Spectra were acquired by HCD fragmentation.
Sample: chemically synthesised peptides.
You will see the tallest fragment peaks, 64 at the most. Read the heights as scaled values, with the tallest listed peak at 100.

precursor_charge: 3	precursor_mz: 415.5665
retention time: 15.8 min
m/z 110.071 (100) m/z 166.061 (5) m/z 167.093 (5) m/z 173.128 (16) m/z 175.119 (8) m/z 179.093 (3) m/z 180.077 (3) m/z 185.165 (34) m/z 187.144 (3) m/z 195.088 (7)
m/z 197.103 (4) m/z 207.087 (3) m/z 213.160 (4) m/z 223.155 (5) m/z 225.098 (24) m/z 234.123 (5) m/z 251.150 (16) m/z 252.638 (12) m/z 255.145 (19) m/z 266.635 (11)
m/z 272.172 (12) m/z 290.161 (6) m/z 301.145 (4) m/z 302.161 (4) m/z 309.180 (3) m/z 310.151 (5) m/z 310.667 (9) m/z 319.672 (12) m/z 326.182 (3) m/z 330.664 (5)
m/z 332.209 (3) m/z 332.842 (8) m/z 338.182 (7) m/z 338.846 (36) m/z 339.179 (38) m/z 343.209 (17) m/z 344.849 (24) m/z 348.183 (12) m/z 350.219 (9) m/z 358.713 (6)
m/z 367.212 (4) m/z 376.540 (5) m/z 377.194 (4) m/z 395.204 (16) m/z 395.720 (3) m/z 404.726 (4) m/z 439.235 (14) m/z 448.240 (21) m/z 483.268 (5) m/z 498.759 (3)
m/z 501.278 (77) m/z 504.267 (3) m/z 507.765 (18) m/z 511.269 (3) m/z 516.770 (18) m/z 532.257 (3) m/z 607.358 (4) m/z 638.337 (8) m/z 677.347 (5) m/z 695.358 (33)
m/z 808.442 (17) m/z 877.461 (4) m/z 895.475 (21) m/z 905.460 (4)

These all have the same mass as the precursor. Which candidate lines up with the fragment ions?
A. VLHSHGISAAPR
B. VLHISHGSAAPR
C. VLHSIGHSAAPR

Answer: C

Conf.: confident, 99%
Peak labels: {"110.071": "imm(H)", "501.278": "y5", "339.179": "y7-H2O++", "185.165": "a2", "695.358": "y7", "344.849": "y10+++", "225.098": "int. HS", "895.475": "y9", "448.240": "y9++", "255.145": "y2-NH3", "516.770": "y10++", "507.765": "y10-H2O++", "343.209": "y3", "808.442": "y8", "395.204": "int. HSIG", "251.150": "int. LH", "439.235": "y9-H2O++", "348.183": "y7++", "272.172": "y2", "319.672": "y6++", "350.219": "b3", "310.667": "y6-H2O++", "638.337": "y6", "175.119": "y1", "338.182": "int. LHS", "195.088": "int. GH", "677.347": "y7-H2O", "223.155": "int. LH-CO", "167.093": "int. GH-CO", "483.268": "y5-H2O", "404.726": "y8++", "197.103": "int. HS-CO", "213.160": "b2", "607.358": "b6", "877.461": "y9-H2O", "332.209": "b3-H2O", "207.087": "int. HS-H2O", "326.182": "y3-NH3", "395.720": "y8-H2O++"}